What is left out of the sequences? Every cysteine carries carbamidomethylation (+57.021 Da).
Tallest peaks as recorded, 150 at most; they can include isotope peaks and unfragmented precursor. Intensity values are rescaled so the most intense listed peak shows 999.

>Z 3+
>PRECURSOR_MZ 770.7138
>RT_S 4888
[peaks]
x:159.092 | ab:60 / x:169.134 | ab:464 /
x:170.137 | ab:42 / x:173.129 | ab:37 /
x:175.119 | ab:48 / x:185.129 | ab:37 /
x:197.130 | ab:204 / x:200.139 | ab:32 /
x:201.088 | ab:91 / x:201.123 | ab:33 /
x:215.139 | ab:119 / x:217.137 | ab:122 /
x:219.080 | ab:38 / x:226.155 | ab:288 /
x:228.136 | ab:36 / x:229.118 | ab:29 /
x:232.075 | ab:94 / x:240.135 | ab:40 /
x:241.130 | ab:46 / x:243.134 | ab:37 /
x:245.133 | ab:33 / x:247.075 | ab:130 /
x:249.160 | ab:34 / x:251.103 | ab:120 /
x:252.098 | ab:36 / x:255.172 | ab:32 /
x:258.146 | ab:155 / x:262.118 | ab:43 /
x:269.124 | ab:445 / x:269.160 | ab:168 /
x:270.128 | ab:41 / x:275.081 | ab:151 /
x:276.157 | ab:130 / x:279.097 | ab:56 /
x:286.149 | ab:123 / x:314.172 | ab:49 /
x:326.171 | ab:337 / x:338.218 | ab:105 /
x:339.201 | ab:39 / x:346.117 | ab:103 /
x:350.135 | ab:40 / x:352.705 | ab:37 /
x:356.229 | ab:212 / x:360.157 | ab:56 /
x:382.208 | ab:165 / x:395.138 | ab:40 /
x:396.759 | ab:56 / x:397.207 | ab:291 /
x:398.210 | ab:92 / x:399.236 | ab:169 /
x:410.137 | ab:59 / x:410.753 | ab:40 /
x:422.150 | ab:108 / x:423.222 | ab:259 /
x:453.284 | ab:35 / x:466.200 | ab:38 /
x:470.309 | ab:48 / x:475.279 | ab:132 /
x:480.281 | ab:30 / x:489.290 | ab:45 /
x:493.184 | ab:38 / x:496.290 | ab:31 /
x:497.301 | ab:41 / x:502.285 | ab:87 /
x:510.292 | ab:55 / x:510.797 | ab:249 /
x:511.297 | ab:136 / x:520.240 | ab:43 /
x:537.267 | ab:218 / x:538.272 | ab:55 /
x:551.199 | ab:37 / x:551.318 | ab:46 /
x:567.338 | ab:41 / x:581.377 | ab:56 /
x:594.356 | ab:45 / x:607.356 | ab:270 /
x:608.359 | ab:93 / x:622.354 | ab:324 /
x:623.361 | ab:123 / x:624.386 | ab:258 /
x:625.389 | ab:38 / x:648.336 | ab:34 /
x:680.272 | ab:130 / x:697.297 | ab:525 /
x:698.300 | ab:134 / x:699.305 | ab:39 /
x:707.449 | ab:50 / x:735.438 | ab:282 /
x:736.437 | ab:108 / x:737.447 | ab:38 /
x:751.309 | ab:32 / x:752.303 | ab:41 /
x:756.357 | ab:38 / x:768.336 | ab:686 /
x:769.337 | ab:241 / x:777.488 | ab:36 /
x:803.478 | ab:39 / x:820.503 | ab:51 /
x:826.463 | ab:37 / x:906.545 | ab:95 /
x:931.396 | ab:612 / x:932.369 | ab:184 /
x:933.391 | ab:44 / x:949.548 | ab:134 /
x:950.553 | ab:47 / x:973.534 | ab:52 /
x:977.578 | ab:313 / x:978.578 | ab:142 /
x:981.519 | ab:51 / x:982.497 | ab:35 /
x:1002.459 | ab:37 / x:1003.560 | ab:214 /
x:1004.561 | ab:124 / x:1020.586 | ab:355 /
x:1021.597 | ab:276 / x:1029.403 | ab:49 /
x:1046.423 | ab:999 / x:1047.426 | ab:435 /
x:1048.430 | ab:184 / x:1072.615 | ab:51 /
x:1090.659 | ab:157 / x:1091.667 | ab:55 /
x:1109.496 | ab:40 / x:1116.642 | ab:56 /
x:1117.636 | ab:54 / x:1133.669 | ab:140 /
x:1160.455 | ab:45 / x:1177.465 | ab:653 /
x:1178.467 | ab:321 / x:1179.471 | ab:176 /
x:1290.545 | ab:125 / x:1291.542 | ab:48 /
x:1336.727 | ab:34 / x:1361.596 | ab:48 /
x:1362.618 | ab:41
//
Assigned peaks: 768.336 y6, 931.396 y7, 697.297 y5, 269.124 b2-NH3, 607.356 b5-NH3, 423.222 y3, 624.386 b5, 769.337 y6 isotope, 537.267 y4, 399.236 b3, 382.208 b3-NH3, 258.146 y2-H2O, 698.300 y5 isotope, 680.272 y5-NH3, 276.157 y2, 286.149 b2, 422.150 int. CNF, 346.117 int. ACN, 608.359 b5-NH3 isotope, 538.272 y4 isotope, 820.503 b7, 551.318 b10-H2O^2, 520.240 y4-NH3, 270.128 b2-NH3 isotope, 240.135 b4-NH3^2, 410.753 b7^2, 395.138 int. YAC, 699.305 y5 2nd isotope, 803.478 b7-NH3, 493.184 int. ACNF, 466.200 y7^2, 625.389 b5 isotope, 352.705 b6-NH3^2, 453.284 int. NLPK, 751.309 y6-NH3, 496.290 b4
Plausible peptides:
  K(carb)NLPKPVDALMEYACNFEK | weak, 55%
  KNLPK(carb)PVDALMEYACNFEK | very weak, 25%
  (carb)-KNLPKPVDALMEYACNFEK | very weak, 5%
From protein: Alpha-macroglobulin receptor-binding domain-containing protein (DPMN_092859, A0A9D4L2A4)
Position in protein: 461-479

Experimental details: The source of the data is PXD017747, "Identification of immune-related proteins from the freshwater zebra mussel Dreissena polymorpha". organism=Dreissena polymorpha. Proteins were cut into peptides with trypsin. These spectra were measured on Q Exactive HF.